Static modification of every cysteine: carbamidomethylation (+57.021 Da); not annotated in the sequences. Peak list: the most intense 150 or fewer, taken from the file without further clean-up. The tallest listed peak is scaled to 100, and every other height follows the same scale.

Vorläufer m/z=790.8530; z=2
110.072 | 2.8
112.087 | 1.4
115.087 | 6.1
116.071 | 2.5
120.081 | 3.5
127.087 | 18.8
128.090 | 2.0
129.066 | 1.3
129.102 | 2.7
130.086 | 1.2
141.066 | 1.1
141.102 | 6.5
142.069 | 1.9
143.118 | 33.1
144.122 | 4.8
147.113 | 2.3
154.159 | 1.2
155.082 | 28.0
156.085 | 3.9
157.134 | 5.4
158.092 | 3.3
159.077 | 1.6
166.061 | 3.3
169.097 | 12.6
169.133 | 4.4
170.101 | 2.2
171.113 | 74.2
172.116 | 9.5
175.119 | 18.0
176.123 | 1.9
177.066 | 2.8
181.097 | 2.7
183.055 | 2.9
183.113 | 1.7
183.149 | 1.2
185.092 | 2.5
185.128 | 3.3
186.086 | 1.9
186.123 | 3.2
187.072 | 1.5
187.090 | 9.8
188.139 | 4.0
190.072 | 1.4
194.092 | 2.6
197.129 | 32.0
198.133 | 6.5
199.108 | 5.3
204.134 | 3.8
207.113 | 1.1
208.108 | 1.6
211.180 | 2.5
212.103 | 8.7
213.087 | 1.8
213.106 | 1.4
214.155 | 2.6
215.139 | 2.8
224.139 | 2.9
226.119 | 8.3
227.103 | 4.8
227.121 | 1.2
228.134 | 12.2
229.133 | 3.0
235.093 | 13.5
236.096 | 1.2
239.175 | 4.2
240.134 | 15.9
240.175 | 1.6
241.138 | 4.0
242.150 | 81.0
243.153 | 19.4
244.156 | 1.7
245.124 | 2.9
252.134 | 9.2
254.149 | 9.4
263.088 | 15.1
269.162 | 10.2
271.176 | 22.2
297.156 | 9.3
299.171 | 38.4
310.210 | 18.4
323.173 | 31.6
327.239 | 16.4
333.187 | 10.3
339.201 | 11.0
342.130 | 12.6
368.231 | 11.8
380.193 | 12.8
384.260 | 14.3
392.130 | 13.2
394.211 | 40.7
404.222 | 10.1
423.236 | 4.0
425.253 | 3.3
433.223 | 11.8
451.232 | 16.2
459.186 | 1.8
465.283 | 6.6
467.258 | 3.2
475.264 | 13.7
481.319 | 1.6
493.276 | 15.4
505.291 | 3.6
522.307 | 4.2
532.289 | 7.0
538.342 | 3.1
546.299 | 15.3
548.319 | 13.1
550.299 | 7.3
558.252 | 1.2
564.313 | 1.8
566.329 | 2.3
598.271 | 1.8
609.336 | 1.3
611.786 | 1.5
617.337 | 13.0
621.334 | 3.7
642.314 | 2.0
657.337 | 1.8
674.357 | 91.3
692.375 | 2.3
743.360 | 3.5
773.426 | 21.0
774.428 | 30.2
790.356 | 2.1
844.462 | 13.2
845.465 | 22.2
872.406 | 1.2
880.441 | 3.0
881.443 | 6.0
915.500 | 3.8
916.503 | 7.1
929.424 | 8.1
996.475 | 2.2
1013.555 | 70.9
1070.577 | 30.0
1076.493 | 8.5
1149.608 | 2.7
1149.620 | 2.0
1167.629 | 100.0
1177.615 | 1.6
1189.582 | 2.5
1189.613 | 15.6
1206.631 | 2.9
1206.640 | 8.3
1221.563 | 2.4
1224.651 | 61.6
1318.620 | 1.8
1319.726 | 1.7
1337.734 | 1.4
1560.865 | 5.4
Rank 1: MMEIFGETGHLCR
Assignment confidence: strong
Other candidates: none found
Calculated mass: 1579.6945 Da; Precursor mass error: -2.0 ppm; Bonds covered: 8 of 12; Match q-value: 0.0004; Protein match: 2-hydroxyacyl-CoA lyase (LOC118271809, A0A9R0ELX8); Location: 536-548; Species: Spodoptera frugiperda; Residues the ladder does not order: G9-C12
Fragment matches: imm H = 110.072; imm R-NH3 = 112.087; imm F = 120.081; y1-NH3 = 158.092; y1 = 175.119; y1 13C = 176.123; a2 = 235.093; a2 13C = 236.096; b2 = 263.088; b3 = 392.130; y5 = 642.314; y6 = 743.360; y7 = 872.406; y8 = 929.424; y9 = 1076.493; y10 = 1189.582; y11 = 1318.620

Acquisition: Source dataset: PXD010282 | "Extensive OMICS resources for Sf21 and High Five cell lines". Species listed for the study: Spodoptera frugiperda and Trichoplusia ni. Sample conditions: strain: Sf21; material: cells; extract: tryptic peptides, high pH reversed-phase prefractionated; method: MaxQuant Andromeda peak list, HCD FTMS. Digest: trypsin. Multiply charged fragments may be listed at their singly charged m/z, since the data were charge-deconvoluted.